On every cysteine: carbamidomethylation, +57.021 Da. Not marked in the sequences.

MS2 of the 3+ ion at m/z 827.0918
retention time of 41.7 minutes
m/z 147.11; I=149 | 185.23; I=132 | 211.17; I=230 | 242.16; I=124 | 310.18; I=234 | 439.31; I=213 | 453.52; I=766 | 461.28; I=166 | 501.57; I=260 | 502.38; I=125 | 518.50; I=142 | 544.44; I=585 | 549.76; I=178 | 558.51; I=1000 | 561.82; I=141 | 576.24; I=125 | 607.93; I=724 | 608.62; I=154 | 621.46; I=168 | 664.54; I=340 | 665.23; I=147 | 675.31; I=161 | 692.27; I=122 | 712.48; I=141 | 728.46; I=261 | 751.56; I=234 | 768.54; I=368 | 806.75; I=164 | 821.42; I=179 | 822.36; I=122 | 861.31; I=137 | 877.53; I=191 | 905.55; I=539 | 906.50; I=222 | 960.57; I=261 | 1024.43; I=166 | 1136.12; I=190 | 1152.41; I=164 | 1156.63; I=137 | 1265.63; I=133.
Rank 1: RILAEANHPLVIQAETM[+15.9949]DAGADK - 90%
Formula: C105H175N31O36S
Theoretical neutral mass: 2478.2537 Da
Bond coverage: 9 of 22
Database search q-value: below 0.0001
From protein: Succinate--CoA ligase [ADP-forming] subunit beta (sucC, A0R3M4)
Residues: 358-380
Taxon: Mycolicibacterium smegmatis
Order not fixed by the main ion series: R1-N7, P9-L10, A14-M17, A19-D22
Annotated peaks:
- 147.11: y1
- 242.16: a2
- 453.52: b8 2+
- 461.28: y5
- 558.51: b10 2+
- 576.24: y6
- 607.93: b11 2+
- 664.54: b12 2+
- 728.46: b13 2+
- 768.54: b7
- 821.42: precursor-H2O 3+
- 877.53: a8
- 905.55: b8
- 906.50: b8 isotope
- 1024.43: y10
- 1152.41: y11
- 1265.63: y12

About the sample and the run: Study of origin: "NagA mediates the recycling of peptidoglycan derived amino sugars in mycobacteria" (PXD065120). The sample is from Mycolicibacterium smegmatis. Conditions of this sample: material: whole cells; medium: Middlebrook 7H9; time: mid-exponential phase (OD600 0.8); genotype: wild type. The proteins were cleaved with trypsin. Spectrometer: Orbitrap Fusion. Fragments were measured at unit resolution, so match them within 0.5 m/z.